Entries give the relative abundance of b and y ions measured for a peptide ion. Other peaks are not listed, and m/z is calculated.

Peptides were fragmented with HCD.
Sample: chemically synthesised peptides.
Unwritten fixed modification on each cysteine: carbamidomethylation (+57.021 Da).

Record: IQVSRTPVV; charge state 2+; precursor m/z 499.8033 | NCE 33
mz:118.086; ab:15; annotation:y1
mz:217.155; ab:6; annotation:y2
mz:242.150; ab:34; annotation:b2
mz:314.207; ab:5; annotation:y3
mz:343.203; ab:6; annotation:b6(2+)
mz:658.388; ab:27; annotation:y6
mz:685.399; ab:3; annotation:b6
mz:757.457; ab:100; annotation:y7
mz:881.520; ab:3; annotation:b8
mz:885.515; ab:17; annotation:y8

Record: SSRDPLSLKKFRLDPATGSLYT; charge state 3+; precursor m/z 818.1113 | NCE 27
mz:120.066; ab:6; annotation:y1
mz:283.129; ab:39; annotation:y2
mz:446.199; ab:18; annotation:b4
mz:556.825; ab:4; annotation:b10(2+)
mz:630.359; ab:3; annotation:b11(2+)
mz:764.952; ab:6; annotation:b13(2+)
mz:809.404; ab:17; annotation:y8
mz:822.465; ab:100; annotation:b14(2+)
mz:856.452; ab:4; annotation:b8
mz:906.510; ab:10; annotation:b16(2+)
mz:957.034; ab:4; annotation:b17(2+)
mz:985.545; ab:10; annotation:b18(2+)
mz:1029.061; ab:37; annotation:b19(2+)
mz:1085.603; ab:86; annotation:b20(2+)
mz:1167.134; ab:5; annotation:b21(2+)

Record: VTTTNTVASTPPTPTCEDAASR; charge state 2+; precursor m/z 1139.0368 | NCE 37
mz:175.119; ab:3; annotation:y1
mz:201.123; ab:4; annotation:b2
mz:262.151; ab:3; annotation:y2
mz:333.188; ab:3; annotation:y3
mz:403.219; ab:1; annotation:b4
mz:404.225; ab:26; annotation:y4
mz:517.262; ab:4; annotation:b5
mz:519.252; ab:9; annotation:y5
mz:602.767; ab:1; annotation:y11(2+)
mz:618.309; ab:5; annotation:b6
mz:648.295; ab:1; annotation:y6
mz:651.293; ab:14; annotation:y12(2+)
mz:717.378; ab:2; annotation:b7
mz:788.415; ab:1; annotation:b8
mz:808.325; ab:3; annotation:y7
mz:909.373; ab:1; annotation:y8
mz:1006.426; ab:20; annotation:y9
mz:1107.474; ab:4; annotation:y10
mz:1204.526; ab:10; annotation:y11
mz:1301.579; ab:100; annotation:y12
mz:1402.627; ab:10; annotation:y13
mz:1489.659; ab:14; annotation:y14
mz:1560.696; ab:18; annotation:y15
mz:1659.764; ab:3; annotation:y16